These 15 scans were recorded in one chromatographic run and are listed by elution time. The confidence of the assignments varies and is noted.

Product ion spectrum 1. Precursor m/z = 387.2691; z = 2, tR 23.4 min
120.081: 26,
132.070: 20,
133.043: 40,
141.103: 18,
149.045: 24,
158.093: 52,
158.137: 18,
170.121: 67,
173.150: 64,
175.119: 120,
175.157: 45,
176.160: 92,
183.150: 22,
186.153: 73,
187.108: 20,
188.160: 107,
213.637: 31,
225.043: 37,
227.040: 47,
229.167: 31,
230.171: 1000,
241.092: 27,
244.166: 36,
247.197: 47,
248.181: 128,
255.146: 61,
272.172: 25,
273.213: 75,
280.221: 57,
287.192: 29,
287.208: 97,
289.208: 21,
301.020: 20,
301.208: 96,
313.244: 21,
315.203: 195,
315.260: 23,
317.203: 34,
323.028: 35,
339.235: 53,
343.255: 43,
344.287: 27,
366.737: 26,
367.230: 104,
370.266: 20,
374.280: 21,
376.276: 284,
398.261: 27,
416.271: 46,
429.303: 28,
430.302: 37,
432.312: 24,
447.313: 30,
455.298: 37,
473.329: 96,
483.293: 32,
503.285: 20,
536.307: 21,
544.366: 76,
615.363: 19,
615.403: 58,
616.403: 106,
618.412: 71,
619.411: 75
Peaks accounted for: no assignments
What it could be: unknown

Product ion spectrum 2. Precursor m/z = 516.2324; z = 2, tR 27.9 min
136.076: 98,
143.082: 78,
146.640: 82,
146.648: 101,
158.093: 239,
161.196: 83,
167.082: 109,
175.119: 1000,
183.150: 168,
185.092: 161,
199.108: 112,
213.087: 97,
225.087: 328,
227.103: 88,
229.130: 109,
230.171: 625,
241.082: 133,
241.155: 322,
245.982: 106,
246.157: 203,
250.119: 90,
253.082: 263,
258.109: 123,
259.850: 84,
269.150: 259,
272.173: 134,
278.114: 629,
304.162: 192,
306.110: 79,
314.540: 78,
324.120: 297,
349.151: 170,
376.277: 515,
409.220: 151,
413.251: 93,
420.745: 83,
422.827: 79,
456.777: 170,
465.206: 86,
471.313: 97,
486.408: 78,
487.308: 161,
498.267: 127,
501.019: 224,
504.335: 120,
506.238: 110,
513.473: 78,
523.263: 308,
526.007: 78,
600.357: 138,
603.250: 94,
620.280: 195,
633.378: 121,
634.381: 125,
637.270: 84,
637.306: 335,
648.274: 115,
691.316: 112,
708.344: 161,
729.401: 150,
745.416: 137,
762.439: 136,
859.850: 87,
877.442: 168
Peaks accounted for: no assignments
What it could be: unassigned

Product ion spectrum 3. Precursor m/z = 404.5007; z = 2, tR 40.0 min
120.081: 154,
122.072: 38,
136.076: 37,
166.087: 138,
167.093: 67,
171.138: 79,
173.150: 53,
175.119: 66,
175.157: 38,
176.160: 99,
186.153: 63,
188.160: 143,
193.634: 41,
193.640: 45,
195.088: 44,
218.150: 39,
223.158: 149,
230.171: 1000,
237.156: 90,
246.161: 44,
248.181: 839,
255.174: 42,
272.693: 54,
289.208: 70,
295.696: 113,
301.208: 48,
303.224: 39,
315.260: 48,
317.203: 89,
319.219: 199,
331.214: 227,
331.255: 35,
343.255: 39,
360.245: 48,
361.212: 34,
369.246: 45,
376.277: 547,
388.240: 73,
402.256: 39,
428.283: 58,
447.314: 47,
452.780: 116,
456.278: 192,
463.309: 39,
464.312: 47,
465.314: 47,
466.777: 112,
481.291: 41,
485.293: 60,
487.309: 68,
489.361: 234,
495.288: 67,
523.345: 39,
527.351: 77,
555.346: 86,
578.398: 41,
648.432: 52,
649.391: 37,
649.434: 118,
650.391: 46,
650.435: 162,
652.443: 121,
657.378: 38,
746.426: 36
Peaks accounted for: no assignments
What it could be: not identified

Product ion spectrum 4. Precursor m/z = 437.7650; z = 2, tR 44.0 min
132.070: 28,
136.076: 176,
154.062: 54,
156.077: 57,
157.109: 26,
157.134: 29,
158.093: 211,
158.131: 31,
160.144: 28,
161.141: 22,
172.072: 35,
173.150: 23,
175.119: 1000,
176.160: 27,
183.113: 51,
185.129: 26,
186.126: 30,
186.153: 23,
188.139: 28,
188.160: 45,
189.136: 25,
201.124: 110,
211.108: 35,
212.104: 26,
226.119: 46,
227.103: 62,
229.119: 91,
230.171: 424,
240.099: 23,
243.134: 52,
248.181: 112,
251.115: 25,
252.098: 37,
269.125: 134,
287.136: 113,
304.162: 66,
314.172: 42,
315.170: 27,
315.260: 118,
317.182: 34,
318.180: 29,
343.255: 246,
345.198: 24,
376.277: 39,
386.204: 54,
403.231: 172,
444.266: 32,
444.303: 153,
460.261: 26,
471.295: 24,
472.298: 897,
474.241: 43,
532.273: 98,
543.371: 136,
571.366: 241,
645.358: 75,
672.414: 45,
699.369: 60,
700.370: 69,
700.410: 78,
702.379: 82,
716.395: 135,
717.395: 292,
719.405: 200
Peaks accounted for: no assignments
What it could be: no peptide assigned

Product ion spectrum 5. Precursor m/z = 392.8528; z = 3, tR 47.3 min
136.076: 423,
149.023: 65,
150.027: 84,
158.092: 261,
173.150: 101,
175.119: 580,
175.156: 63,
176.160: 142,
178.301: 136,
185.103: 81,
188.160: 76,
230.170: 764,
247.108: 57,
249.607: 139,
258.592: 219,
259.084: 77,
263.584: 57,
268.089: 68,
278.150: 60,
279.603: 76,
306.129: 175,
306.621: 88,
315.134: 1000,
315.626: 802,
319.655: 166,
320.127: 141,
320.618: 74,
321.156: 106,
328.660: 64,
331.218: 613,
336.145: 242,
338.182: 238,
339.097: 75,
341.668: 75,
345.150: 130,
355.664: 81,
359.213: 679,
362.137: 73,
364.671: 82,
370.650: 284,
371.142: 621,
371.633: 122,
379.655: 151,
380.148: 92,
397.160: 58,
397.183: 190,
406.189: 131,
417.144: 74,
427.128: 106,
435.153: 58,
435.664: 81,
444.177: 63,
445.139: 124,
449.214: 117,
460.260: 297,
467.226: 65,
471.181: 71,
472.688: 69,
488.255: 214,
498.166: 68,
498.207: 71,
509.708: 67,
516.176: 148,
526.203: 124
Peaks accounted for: no assignments
What it could be: no reliable match

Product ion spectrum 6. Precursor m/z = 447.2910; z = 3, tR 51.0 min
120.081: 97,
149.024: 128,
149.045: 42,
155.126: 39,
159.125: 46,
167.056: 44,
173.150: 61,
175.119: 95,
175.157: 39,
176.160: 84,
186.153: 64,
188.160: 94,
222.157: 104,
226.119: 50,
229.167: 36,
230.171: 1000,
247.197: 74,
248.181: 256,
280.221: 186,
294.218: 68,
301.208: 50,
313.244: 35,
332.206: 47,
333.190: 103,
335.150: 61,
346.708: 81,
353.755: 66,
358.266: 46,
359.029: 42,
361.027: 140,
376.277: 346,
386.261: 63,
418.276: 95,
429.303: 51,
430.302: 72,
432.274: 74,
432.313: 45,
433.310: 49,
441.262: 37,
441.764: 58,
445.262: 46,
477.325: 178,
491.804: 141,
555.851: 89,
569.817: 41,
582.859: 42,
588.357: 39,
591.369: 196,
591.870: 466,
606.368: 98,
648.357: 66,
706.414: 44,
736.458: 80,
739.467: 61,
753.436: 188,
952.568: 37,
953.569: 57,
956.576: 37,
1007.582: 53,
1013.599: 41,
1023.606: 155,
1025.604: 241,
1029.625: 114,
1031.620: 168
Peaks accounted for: no assignments
What it could be: not identified

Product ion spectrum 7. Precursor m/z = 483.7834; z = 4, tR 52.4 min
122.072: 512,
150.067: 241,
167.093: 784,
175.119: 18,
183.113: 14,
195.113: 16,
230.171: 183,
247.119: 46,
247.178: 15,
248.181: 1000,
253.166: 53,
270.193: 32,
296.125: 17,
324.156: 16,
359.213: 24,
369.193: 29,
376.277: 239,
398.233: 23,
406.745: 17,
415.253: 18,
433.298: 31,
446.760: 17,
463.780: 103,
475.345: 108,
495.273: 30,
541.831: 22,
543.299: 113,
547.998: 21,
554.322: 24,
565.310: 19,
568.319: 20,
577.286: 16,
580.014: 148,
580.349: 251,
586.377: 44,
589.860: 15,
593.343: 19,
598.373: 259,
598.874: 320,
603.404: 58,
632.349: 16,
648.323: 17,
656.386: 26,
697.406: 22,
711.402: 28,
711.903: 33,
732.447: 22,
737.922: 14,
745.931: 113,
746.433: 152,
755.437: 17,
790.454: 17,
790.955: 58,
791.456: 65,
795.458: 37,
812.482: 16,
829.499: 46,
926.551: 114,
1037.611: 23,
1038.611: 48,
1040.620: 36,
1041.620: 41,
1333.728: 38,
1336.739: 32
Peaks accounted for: no assignments
What it could be: unidentified

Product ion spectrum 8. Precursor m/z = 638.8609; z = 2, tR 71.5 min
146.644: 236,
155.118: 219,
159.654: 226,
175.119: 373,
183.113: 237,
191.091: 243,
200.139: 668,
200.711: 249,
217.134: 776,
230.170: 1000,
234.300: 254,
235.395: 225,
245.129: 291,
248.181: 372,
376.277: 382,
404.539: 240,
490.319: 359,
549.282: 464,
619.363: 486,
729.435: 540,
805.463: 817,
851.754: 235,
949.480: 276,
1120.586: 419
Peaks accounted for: no assignments
What it could be: unassigned

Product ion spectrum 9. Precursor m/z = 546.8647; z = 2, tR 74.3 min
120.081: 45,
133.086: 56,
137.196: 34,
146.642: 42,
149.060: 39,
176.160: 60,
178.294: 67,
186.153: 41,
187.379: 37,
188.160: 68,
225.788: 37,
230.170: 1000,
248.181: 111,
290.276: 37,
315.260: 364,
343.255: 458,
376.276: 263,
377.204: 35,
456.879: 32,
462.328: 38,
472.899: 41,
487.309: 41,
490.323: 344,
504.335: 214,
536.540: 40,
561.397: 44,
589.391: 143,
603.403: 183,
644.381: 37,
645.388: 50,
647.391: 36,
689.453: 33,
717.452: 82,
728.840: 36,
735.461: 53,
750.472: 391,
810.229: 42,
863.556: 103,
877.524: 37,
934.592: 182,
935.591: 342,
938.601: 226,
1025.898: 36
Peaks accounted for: no assignments
What it could be: unassigned

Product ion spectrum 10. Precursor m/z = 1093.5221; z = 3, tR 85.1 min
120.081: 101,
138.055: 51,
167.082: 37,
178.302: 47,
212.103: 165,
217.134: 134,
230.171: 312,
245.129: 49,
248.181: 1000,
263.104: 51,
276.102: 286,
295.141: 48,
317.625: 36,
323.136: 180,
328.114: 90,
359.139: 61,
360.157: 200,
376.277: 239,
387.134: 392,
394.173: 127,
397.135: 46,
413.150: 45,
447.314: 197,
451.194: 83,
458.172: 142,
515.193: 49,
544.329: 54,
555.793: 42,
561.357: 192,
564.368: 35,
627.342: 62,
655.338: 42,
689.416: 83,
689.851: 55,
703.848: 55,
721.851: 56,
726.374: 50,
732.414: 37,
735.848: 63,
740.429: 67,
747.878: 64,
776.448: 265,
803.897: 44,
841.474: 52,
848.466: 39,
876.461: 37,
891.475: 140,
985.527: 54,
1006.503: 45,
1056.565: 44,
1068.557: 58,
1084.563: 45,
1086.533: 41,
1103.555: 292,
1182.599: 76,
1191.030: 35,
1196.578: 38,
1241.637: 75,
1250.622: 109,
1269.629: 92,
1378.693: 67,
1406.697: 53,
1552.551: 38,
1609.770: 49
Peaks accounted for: no assignments
What it could be: unknown

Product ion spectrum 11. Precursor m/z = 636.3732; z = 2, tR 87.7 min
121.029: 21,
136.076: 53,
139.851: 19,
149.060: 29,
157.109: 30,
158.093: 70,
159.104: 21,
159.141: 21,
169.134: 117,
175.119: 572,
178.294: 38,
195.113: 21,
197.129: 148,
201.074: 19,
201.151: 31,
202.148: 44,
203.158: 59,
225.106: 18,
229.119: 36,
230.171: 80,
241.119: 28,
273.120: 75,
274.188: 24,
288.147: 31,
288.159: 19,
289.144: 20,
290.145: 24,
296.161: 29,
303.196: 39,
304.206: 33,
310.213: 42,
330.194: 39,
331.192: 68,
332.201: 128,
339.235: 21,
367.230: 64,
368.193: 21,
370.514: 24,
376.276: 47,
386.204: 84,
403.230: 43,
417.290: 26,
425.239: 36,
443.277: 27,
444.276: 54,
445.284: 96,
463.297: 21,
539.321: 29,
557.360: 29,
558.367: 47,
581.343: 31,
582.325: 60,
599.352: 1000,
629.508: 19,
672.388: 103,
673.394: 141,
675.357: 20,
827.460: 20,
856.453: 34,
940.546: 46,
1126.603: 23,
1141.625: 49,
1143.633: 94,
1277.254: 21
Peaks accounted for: no assignments
What it could be: not identified

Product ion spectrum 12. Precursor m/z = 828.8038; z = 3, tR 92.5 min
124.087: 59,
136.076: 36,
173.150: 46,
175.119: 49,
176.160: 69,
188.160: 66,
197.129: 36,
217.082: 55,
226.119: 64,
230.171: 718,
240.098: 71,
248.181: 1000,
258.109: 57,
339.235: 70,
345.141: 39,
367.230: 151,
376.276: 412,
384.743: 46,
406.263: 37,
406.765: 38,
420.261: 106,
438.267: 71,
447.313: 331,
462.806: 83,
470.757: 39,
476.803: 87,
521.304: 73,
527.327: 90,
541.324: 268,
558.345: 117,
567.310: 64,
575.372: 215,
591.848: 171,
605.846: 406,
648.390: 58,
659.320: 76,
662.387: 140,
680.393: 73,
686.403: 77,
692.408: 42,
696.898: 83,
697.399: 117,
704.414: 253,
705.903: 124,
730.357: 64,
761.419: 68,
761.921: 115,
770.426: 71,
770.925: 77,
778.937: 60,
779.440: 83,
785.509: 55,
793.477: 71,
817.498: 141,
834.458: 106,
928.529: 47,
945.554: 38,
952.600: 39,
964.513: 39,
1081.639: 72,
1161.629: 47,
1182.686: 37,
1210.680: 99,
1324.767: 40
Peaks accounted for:
mz,ion
376.276,y1
447.313,y2
697.399,y4
779.440,b9++
680.393,y4-NH3
770.426,b9-H2O++
770.925,b9-NH3++
136.076,imm Y
230.171,whole tag
What it could be:
  (tmt)-DWEEK(tmt)RAALTQYSAK(tmt) as its M+1 isotope (0.25)
  (tmt)-SPSK(tmt)ESDELIFFVNGK(tmt) (0.20)
Different peptides fit this precursor.

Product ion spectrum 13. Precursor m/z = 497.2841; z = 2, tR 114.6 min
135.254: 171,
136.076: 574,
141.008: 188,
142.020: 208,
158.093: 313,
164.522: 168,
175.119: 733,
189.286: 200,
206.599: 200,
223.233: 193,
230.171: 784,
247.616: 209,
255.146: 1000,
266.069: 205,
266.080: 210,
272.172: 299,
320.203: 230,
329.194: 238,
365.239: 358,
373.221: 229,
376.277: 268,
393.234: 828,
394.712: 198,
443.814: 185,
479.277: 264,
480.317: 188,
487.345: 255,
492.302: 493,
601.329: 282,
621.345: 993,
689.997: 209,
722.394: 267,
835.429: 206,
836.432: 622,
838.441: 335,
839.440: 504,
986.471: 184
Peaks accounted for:
mz,ion
175.119,y1
272.172,y2
329.194,y3
722.394,b6
158.093,y1-NH3
255.146,y2-NH3
What it could be:
  (ac)-QPQRLGPR (0.40)

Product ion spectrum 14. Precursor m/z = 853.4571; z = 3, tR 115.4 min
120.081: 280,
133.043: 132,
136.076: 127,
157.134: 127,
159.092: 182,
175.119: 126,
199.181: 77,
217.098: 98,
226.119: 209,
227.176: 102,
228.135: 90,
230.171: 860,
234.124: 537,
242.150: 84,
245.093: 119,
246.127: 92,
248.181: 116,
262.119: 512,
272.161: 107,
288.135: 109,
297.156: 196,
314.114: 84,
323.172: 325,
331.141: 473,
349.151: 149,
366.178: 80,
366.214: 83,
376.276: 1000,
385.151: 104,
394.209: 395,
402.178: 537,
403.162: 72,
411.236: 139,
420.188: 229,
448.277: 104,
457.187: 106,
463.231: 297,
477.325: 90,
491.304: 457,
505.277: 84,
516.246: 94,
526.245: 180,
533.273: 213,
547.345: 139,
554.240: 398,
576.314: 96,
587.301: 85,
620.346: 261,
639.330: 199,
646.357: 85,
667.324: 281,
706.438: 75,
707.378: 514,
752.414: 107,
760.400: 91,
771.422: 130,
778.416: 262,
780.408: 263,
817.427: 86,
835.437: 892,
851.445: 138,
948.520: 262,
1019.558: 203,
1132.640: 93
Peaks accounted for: no assignments
What it could be: unknown

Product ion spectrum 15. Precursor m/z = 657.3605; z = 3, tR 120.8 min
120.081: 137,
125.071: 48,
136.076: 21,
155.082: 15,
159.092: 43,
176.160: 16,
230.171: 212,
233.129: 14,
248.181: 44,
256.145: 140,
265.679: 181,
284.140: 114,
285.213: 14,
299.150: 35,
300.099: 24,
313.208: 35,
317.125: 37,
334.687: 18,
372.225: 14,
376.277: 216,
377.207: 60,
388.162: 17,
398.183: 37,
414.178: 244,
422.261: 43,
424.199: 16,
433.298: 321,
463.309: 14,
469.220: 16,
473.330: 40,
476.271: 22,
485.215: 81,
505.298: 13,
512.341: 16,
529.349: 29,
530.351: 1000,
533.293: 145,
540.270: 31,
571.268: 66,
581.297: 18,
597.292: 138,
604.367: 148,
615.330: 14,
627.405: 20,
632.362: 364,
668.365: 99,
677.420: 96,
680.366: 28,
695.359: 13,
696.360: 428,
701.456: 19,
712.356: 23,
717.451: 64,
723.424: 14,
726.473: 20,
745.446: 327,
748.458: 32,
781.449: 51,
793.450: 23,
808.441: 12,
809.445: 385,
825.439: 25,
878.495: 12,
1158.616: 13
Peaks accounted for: no assignments
What it could be: not identified

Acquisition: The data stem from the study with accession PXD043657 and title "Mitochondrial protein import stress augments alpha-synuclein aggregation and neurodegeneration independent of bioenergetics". This sample is of Mus musculus origin. The sample: material: spinal cord, Triton X-100 insoluble fraction; extract: 0.5% Triton X-100 insoluble fraction. Proteolysis was carried out with trypsin. Instrument = Orbitrap Fusion Lumos.